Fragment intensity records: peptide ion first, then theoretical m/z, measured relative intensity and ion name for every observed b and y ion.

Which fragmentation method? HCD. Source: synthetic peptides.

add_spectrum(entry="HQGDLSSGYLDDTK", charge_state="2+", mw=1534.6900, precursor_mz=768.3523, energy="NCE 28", MZ=[147.113,248.160,266.125,323.146,363.187,438.173,478.214,529.749,551.257,591.298,638.289,644.776,695.299,699.823,725.321,754.362,782.343,811.383,898.415,945.406,985.447,1058.490,1098.531,1173.517,1213.558,1270.580,1288.544,1389.592,1398.638], relInt=[145,697,953,40,220,209,185,25,168,158,86,11,25,272,44,53,70,127,181,169,259,139,254,160,69,999,419,71,196], label=["y1","y2","b2","b3","y3","b4","y4","b10++","b5","y5","b6","b12++","b13++","y13++","b7","y6","b8","y7","y8","b9","y9","b10","y10","b11","y11","y12","b12","b13","y13"])

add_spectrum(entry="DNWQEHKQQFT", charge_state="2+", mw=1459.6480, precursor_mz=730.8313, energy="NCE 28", MZ=[120.066,230.077,267.134,395.193,416.156,459.227,469.709,523.251,523.257,533.739,544.215,597.768,616.296,651.346,671.302,673.318,788.405,810.317,917.448,938.411,1045.506,1066.470,1194.529,1231.585], relInt=[77,459,328,121,333,12,15,170,170,238,112,879,544,378,999,381,370,229,272,222,168,200,89,61], label=["y1","b2","y2","y3","b3","y7++","b7++","y4","y8++","b8++","b4","b9++","y9++","y5","b10++","y10++","y6","b6","y7","b7","y8","b8","b9","y9"])

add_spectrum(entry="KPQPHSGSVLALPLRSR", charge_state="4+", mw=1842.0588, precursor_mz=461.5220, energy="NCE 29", MZ=[175.119,294.666,314.698,338.182,366.693,371.236,371.240,406.759,410.209,459.743,463.301,464.941,497.291,512.835,516.285,551.804,556.351,572.329,584.862,588.325,628.378,628.389,696.907,745.434], relInt=[768,213,90,178,101,108,108,295,123,70,647,109,542,203,112,130,276,999,585,178,940,940,88,953], label=["y1","b5++","y5++","b6++","b7++","y10+++","y6++","y7++","b8++","b9++","y8++","y13+++","y14+++","y9++","b10++","b11++","y10++","y16+++","y11++","b5","y12++","y5","y13++","y14++"])

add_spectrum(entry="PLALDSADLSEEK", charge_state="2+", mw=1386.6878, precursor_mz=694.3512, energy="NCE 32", MZ=[147.113,211.144,276.155,282.181,395.265,405.198,492.230,510.292,597.324,605.314,645.825,720.341,783.388,791.378,878.410,896.472,993.437,1106.521,1177.558,1290.642], relInt=[124,999,146,924,115,79,276,155,21,266,13,140,63,123,345,22,544,354,793,202], label=["y1","b2","y2","b3","b4","y3","y4","b5","b6","y5","y12++","y6","b8","y7","y8","b9","y9","y10","y11","y12"])

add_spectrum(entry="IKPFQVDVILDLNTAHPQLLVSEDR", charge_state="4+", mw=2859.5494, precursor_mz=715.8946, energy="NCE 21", MZ=[175.119,242.186,414.734,464.269,506.221,520.811,531.618,577.353,597.317,605.289,607.655,632.836,634.866,645.350,678.372,683.360,740.381,792.424,796.923,828.461,854.437,873.797,910.979,916.496,927.530,967.521,1040.614,1056.568], relInt=[29,69,37,107,36,180,25,84,55,50,170,86,183,80,49,118,416,39,258,127,999,120,603,87,236,121,228,45], label=["y1","b2","b7++","b8++","y4","b9++","y14+++","b10++","y10++","y5","y16+++","y11++","b11++","y17+++","y18+++","y12++","y13++","y21+++","y14++","b7","y15++","y23+++","y16++","y24+++","b8","y17++","b9","y9"])

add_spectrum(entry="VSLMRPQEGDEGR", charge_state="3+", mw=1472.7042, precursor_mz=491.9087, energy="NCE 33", MZ=[175.119,181.095,187.108,232.140,300.192,361.183,444.196,471.247,476.210,522.247,533.231,587.333,587.767,644.309,662.274,687.825,790.333,887.385], relInt=[48,2,93,98,3,172,29,4,7,65,44,4,303,583,16,999,5,79], label=["y1","y3++","b2","y2","b3","y3","y8++","b8++","y4","y9++","y5","b5","y10++","y11++","y6","y12++","y7","y8"])

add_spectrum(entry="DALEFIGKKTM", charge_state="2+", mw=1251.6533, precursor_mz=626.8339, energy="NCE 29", MZ=[150.058,187.071,251.106,300.155,379.201,412.739,429.198,477.260,501.785,507.296,533.802,552.308,564.317,569.320,576.266,677.401,689.350,746.372,824.470,874.467,953.512,1002.562,1066.597,1103.609], relInt=[166,672,592,920,352,128,761,332,21,117,818,558,891,381,544,648,153,36,999,29,698,365,139,43], label=["y1","b2","y2","b3","y3","y7++","b4","y8++","b9++","y4","y9++","b10++","y5","y10++","b5","y6","b6","b7","y7","b8","y8","b9","y9","b10"])

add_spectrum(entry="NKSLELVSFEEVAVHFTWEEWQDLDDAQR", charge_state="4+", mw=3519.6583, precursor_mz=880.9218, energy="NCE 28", MZ=[175.119,243.145,245.124,303.178,330.177,374.215,443.261,480.723,489.242,572.304,573.762,604.269,638.825,685.388,717.353,723.877,784.456,832.380,841.941,915.475,960.438,965.999,1018.557,1059.039,1123.560,1146.517,1188.081,1275.560,1276.642,1375.710], relInt=[172,91,43,54,68,215,90,50,265,102,69,513,36,128,394,51,192,999,61,59,377,155,58,85,168,95,341,54,78,31], label=["y1","b2","y4++","y2","b3","y3","b4","y8++","y4","b5","y9++","y5","b11++","b6","y6","b13++","b7","y7","b15++","b16++","y8","b17++","b9","b18++","b19++","y9","b20++","y10","b11","b12"])

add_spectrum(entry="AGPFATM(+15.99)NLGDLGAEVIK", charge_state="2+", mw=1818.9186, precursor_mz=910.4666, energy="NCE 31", MZ=[147.113,226.119,260.197,359.265,373.187,444.224,545.272,559.345,616.366,729.451,844.477,846.437,901.499,1014.583,1128.626,1275.661,1376.709,1447.746], relInt=[447,422,293,208,210,438,131,124,319,280,165,693,999,319,469,268,632,255], label=["y1","b3","y2","y3","b4","b5","b6","y5","y6","y7","y8","y16++","y9","y10","y11","y12","y13","y14"])

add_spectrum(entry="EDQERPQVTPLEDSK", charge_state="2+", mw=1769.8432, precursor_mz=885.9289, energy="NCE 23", MZ=[147.113,234.145,349.172,478.214,635.344,658.279,688.351,763.894,789.399,812.876,821.408,982.459,1083.506,1113.579,1293.643,1422.686,1537.713], relInt=[51,711,330,111,106,191,486,999,154,100,226,177,764,125,207,228,762], label=["y1","y2","y3","y4","y11++","b5","y6","y13++","y7","b14++","y14++","b8","b9","y10","b11","b12","b13"])

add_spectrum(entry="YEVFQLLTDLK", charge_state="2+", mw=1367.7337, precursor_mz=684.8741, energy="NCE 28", MZ=[147.113,260.197,293.113,375.224,392.182,476.271,489.287,538.821,539.250,589.356,603.342,702.440,780.393,830.498,893.477,977.567,1076.635,1205.678], relInt=[55,91,999,61,240,183,35,32,23,173,13,206,33,215,16,559,538,64], label=["y1","y2","b2","y3","b3","y4","y8++","y9++","b4","y5","y10++","y6","b6","y7","b7","y8","y9","y10"])

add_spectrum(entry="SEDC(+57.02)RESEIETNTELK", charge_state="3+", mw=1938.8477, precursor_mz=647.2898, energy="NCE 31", MZ=[147.113,217.082,260.197,332.109,353.193,389.145,389.239,432.661,474.256,490.287,497.183,553.725,604.330,618.246,646.814,648.241,705.378,724.865,777.283,804.880,834.420,862.394,864.315,926.915,947.504,993.358,1076.547,1106.442,1163.579,1235.484], relInt=[109,351,204,43,20,19,26,61,32,94,87,20,141,19,51,69,677,48,186,272,848,814,132,21,294,999,26,145,20,60], label=["y1","b2","y2","b3","y6++","b6++","y3","b7++","y8++","y4","b8++","b9++","y5","b10++","y11++","b5","y6","y12++","b6","y13++","y7","y14++","b7","y15++","y8","b8","y9","b9","y10","b10"])

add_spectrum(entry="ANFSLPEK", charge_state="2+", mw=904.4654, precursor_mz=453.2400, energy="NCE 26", MZ=[147.113,186.087,243.650,276.155,333.156,360.700,373.208,417.721,420.188,486.292,533.272,573.324,720.393,834.436], relInt=[103,620,1,51,53,76,999,26,15,370,5,509,700,58], label=["y1","b2","y4++","y2","b3","y6++","y3","y7++","b4","y4","b5","y5","y6","y7"])

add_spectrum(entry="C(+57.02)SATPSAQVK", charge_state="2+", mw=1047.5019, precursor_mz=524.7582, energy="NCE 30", MZ=[147.113,246.181,248.070,315.184,319.107,374.240,420.155,629.362,730.409,801.446,888.479], relInt=[273,57,284,74,296,49,173,999,188,367,67], label=["y1","y2","b2","y6++","b3","y3","b4","y6","y7","y8","y9"])